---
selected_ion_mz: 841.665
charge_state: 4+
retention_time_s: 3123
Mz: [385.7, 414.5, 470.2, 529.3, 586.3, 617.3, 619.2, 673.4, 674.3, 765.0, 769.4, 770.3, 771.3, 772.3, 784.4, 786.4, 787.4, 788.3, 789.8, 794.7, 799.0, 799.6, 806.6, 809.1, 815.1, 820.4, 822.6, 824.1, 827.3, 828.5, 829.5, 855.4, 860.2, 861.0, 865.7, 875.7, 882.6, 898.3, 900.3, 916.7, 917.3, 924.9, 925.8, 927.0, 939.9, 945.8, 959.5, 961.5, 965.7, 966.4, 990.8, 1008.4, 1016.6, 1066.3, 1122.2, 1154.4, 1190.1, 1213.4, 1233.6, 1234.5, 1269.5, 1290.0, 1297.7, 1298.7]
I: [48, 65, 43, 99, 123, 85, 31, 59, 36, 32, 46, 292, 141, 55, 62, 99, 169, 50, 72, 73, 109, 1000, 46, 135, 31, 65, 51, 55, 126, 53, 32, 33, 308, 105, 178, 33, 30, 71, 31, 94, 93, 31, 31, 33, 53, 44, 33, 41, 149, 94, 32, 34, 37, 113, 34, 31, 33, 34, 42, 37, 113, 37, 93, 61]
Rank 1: GLP(+15.99)GEFGLP(+15.99)GP(+15.99)AGPRGERGTP(+15.99)GESGAAGPSGPIGSR (outside chance) or GLP(+15.99)GEFGLP(+15.99)GPAGP(+15.99)RGERGTP(+15.99)GESGAAGPSGPIGSR (outside chance)
The doubt is over which residue is modified.
Observed mass: 3362.631 Da
What each peak is, assuming the first:
529.3 → y5
586.3 → y6
673.4 → y7
770.3 → y8
827.3 → y9
786.4 → y18++
860.2 → y28+++
965.7 → y31+++
470.2 → b5
617.3 → b6
787.4 → b8
799.0 → b25+++
1233.6 → b26++
1269.5 → b27++
1297.7 → b28++
865.7 → b28+++
769.4 → b8-H2O
917.3 → b19-H2O++ or b19-NH3++
771.3 → y8 isotope
788.3 → b8 isotope

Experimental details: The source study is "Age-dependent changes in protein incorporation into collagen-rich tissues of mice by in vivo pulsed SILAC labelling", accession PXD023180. The sample originates from Mus musculus. Sample conditions: treatment: pulsed SILAC heavy lysine diet. Proteolytic enzyme: trypsin. Peptides were fragmented with CID. Low-resolution MS/MS; allow 0.5 m/z on fragment masses.